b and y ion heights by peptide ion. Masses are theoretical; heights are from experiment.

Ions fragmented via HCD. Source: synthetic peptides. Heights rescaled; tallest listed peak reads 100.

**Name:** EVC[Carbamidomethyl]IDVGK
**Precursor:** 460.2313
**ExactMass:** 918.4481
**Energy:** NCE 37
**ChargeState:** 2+
               M/Z relative abundance         assignment
           204.134                100               y(2)
           389.149                 86               b(3)
           418.230                 71               y(4)
           303.203                 66               y(3)
           691.344                 30               y(6)
           531.314                 27               y(5)
           147.113                 26               y(1)
           229.118                 11               b(2)
           346.176                  4             y(6)^2

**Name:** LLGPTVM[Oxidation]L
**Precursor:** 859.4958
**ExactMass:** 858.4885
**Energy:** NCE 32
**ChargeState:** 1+
               M/Z relative abundance         assignment
           279.137                100               y(2)
           576.306                 88               y(5)
           633.328                 86               y(6)
           378.206                 49               y(3)
           581.366                 31               b(6)
           482.297                 13               b(5)
           746.412                 12               y(7)
           284.197                 11               b(3)
           728.401                 11               b(7)
           227.175                  8               b(2)
           479.253                  4               y(4)

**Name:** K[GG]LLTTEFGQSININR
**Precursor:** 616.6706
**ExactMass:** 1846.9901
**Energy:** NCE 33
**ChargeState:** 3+
               M/Z relative abundance         assignment
           716.405                100               y(6)
           516.289                 79               y(4)
           800.451                 55               b(6)
           629.373                 48               y(5)
           901.485                 34               y(8)
           844.464                 22               y(7)
           469.313                 20               b(3)
           289.162                 17               y(2)
           402.246                 16               y(3)
           947.520                 12               b(7)
           175.119                 10               y(1)
           570.361                 10               b(4)
          1048.553                 10               y(9)
           671.409                  9               b(5)
           356.229                  7               b(2)
          1004.541                  7               b(8)
          1219.632                  3              b(10)
           400.729                  2             b(6)^2

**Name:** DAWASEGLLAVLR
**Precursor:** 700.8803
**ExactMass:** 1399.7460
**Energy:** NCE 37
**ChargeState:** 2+
               M/Z relative abundance         assignment
           957.573                100               y(9)
          1028.610                 79              y(10)
           741.498                 67               y(7)
           373.151                 38               b(3)
           870.541                 31               y(8)
           175.119                 28               y(1)
           571.393                 26               y(5)
           458.309                 25               y(4)
           444.188                 16               b(4)
           288.203                 15               y(2)
           387.271                 13               y(3)
           684.477                 11               y(6)
           187.071                 10               b(2)
          1214.689                  4              y(11)
           531.220                  3               b(5)
           717.284                  2               b(7)

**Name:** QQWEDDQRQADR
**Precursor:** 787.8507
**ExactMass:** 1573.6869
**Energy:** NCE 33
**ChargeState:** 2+
               M/Z relative abundance         assignment
           175.119                100               y(1)
           387.204                 66             y(6)^2
           444.718                 29             y(7)^2
           773.401                 24               y(6)
           257.124                 20               b(2)
          1400.583                 19              b(11)
           502.231                 18             y(8)^2
           659.792                 13            y(10)^2
           489.242                 12               y(4)
           361.183                  5               y(3)
           802.300                  5               b(6)
           888.428                  5               y(7)